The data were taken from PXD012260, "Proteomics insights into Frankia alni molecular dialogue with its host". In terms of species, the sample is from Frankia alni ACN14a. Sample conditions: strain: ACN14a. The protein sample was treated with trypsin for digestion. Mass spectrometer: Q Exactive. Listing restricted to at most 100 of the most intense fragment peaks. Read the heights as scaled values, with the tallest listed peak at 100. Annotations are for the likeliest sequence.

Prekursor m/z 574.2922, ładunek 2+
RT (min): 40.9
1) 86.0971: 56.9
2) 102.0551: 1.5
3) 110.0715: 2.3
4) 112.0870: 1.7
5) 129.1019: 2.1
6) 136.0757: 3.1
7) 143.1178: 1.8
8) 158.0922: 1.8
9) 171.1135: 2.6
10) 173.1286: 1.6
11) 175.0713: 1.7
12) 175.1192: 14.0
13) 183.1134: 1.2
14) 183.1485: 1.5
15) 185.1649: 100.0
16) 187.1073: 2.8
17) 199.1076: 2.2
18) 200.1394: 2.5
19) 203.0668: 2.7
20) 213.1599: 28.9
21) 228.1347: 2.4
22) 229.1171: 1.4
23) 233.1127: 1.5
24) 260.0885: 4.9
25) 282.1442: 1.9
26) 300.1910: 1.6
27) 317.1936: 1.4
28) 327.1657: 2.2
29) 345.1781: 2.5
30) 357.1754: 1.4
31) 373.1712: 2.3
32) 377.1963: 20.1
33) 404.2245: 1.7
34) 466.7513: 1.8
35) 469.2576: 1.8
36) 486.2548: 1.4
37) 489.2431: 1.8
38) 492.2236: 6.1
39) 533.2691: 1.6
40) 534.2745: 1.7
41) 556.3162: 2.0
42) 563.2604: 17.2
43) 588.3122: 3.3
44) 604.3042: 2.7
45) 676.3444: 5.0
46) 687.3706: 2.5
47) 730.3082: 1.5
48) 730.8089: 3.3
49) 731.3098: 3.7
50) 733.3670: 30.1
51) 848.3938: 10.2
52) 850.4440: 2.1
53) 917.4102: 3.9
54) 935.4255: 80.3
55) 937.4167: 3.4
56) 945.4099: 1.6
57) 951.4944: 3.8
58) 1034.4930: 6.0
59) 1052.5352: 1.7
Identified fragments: [(175.1192, "y1"), (377.1963, "y3"), (492.2236, "y4"), (563.2604, "y5"), (676.3444, "y6"), (733.3670, "y7"), (848.3938, "y8"), (935.4255, "y9"), (1034.4930, "y10"), (213.1599, "b2"), (300.1910, "b3"), (158.0922, "y1-17"), (917.4102, "y9-18"), (185.1649, "a2"), (143.1178, "internal GL-28"), (171.1135, "internal GL"), (175.0713, "internal SD-28"), (187.1073, "internal VS"), (203.0668, "internal SD"), (260.0885, "internal SDG"), (357.1754, "internal DGLA"), (373.1712, "internal SDGL"), (86.0971, "L/I immonium"), (112.0870, "R-17 immonium")]
Likeliest peptide: LVSDGLADAMR (confidence 99%)
Precursor error: -0.4 ppm
Source protein: Ribonuclease J (rnj, Q0RDU7)
Position in protein: 513-523
Taxon: Frankia alni